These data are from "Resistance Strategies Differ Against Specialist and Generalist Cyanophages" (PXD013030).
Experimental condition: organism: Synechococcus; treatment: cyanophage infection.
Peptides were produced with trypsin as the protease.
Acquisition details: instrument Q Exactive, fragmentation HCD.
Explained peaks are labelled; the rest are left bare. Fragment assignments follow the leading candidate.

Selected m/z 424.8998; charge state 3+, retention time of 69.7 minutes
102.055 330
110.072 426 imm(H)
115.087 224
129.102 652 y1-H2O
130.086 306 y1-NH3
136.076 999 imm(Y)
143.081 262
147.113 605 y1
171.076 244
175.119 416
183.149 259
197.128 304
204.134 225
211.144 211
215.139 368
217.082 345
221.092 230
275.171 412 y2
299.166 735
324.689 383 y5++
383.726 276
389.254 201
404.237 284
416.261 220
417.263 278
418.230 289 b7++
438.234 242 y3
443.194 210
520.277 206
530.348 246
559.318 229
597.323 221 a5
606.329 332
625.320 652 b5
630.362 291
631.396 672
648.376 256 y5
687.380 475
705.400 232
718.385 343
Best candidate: SRFPHPIYQK
Match probability: 80%